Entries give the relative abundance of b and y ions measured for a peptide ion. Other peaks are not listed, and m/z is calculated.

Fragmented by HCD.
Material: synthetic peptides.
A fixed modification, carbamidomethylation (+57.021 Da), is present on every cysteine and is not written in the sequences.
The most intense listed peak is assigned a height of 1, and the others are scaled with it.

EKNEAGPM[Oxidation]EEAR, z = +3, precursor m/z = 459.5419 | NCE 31
-----
Peak: 175.119, Intensity: 0.21 "y1"
Peak: 246.156, Intensity: 0.39 "y2"
Peak: 258.145, Intensity: 0.05 "b2"
Peak: 326.142, Intensity: 0.04 "y5^2+"
Peak: 363.674, Intensity: 0.04 "b7^2+"
Peak: 372.188, Intensity: 0.05 "b3"
Peak: 374.668, Intensity: 1.00 "y6^2+"
Peak: 375.199, Intensity: 0.17 "y3"
Peak: 403.179, Intensity: 0.27 "y7^2+"
Peak: 438.698, Intensity: 0.02 "y8^2+"
Peak: 501.230, Intensity: 0.06 "b4"
Peak: 504.241, Intensity: 0.94 "y4"
Peak: 572.267, Intensity: 0.03 "b5"
Peak: 624.288, Intensity: 0.04 "y11^2+"
Peak: 629.289, Intensity: 0.13 "b6"
Peak: 651.277, Intensity: 0.43 "y5"
Peak: 726.342, Intensity: 0.02 "b7"
Peak: 748.329, Intensity: 0.14 "y6"
Peak: 805.351, Intensity: 0.11 "y7"
Peak: 876.388, Intensity: 0.03 "y8"
-----

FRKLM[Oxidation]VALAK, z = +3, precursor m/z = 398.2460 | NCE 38
-----
Peak: 147.113, Intensity: 1.00 "y1"
Peak: 218.150, Intensity: 0.89 "y2"
Peak: 273.182, Intensity: 0.12 "b4^2+"
Peak: 304.177, Intensity: 0.30 "b2"
Peak: 331.234, Intensity: 0.25 "y3"
Peak: 346.699, Intensity: 0.13 "b5^2+"
Peak: 381.233, Intensity: 0.02 "y7^2+"
Peak: 396.233, Intensity: 0.16 "b6^2+"
Peak: 402.271, Intensity: 0.36 "y4"
Peak: 431.752, Intensity: 0.14 "b7^2+"
Peak: 432.272, Intensity: 0.39 "b3"
Peak: 488.294, Intensity: 0.02 "b8^2+"
Peak: 501.340, Intensity: 0.11 "y5"
Peak: 545.356, Intensity: 0.18 "b4"
Peak: 692.391, Intensity: 0.17 "b5"
Peak: 791.460, Intensity: 0.03 "b6"
Peak: 862.497, Intensity: 0.11 "b7"
-----

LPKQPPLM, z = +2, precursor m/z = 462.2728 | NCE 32
-----
Peak: 150.058, Intensity: 0.58 "y1"
Peak: 211.144, Intensity: 0.16 "b2"
Peak: 263.142, Intensity: 0.07 "y2"
Peak: 282.679, Intensity: 0.20 "b5^2+"
Peak: 331.205, Intensity: 0.24 "b6^2+"
Peak: 339.239, Intensity: 0.03 "b3"
Peak: 360.195, Intensity: 0.17 "y3"
Peak: 405.731, Intensity: 0.47 "y7^2+"
Peak: 457.248, Intensity: 1.00 "y4"
Peak: 467.298, Intensity: 0.22 "b4"
Peak: 564.350, Intensity: 0.38 "b5"
Peak: 585.307, Intensity: 0.05 "y5"
Peak: 661.403, Intensity: 0.21 "b6"
Peak: 713.401, Intensity: 0.18 "y6"
Peak: 810.454, Intensity: 0.28 "y7"
-----

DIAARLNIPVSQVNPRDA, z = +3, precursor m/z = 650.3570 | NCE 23
-----
Peak: 205.082, Intensity: 0.02 "y2"
Peak: 229.118, Intensity: 0.15 "b2"
Peak: 286.643, Intensity: 0.01 "y5^2+"
Peak: 300.155, Intensity: 0.04 "b3"
Peak: 336.177, Intensity: 0.03 "y6^2+"
Peak: 361.183, Intensity: 0.01 "y3"
Peak: 371.193, Intensity: 0.01 "b4"
Peak: 377.714, Intensity: 0.12 "b7^2+"
Peak: 400.206, Intensity: 0.04 "y7^2+"
Peak: 434.256, Intensity: 0.25 "b8^2+"
Peak: 443.723, Intensity: 0.18 "y8^2+"
Peak: 458.236, Intensity: 0.31 "y4"
Peak: 482.782, Intensity: 0.37 "b9^2+"
Peak: 493.257, Intensity: 0.01 "y9^2+"
Peak: 532.317, Intensity: 0.17 "b10^2+"
Peak: 541.783, Intensity: 1.00 "y10^2+"
Peak: 572.279, Intensity: 0.60 "y5"
Peak: 575.833, Intensity: 0.08 "b11^2+"
Peak: 598.325, Intensity: 0.05 "y11^2+"
Peak: 639.862, Intensity: 0.11 "b12^2+"
Peak: 640.378, Intensity: 0.09 "b6"
Peak: 671.347, Intensity: 0.34 "y6"
Peak: 689.396, Intensity: 0.18 "b13^2+"
Peak: 746.418, Intensity: 0.03 "b14^2+"
Peak: 754.421, Intensity: 0.24 "b7"
Peak: 789.939, Intensity: 0.02 "y14^2+"
Peak: 799.406, Intensity: 0.13 "y7"
Peak: 825.458, Intensity: 0.06 "y15^2+"
Peak: 860.976, Intensity: 0.30 "y16^2+"
Peak: 867.505, Intensity: 0.87 "b8"
Peak: 872.995, Intensity: 0.02 "b16^2+"
Peak: 886.438, Intensity: 0.43 "y8"
Peak: 985.506, Intensity: 0.08 "y9"
Peak: 1063.626, Intensity: 0.16 "b10"
Peak: 1082.559, Intensity: 0.22 "y10"
Peak: 1150.658, Intensity: 0.04 "b11"
Peak: 1278.716, Intensity: 0.03 "b12"
-----